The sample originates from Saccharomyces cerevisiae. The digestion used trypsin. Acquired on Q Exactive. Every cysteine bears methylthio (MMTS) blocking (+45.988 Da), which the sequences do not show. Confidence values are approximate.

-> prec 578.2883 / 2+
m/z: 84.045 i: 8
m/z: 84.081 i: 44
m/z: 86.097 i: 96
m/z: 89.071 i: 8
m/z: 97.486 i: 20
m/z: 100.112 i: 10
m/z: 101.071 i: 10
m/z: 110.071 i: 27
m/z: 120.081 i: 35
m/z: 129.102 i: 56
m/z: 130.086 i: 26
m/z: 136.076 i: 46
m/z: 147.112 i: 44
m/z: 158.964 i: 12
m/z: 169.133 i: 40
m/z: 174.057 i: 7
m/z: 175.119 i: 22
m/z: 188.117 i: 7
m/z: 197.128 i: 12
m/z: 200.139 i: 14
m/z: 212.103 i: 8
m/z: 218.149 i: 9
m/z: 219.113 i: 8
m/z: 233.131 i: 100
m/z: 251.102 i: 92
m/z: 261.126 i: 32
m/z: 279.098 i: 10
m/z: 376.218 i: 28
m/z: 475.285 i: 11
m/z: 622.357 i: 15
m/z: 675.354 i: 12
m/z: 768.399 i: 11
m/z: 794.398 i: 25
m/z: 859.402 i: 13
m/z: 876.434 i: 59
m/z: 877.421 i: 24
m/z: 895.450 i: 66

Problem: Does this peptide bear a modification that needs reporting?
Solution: Yes, record oxidation on M1.

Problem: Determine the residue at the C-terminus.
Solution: Residue: lysine (K).

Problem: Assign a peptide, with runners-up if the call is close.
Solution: M(ox)LTGDFVGTAK
Certainty: 99%

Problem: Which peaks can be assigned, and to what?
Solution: K-NH3 immonium 84.081, L/I immonium 86.097, F immonium 120.081, y1-H2O 129.102, y1-NH3 130.086, y1 147.112, b2-CH4SO 197.128, y2-H2O 200.139, y2 218.149, a2 233.131, b2 261.126, y4 376.218, y5 475.285, y6 622.357, y8 794.398, y9 895.450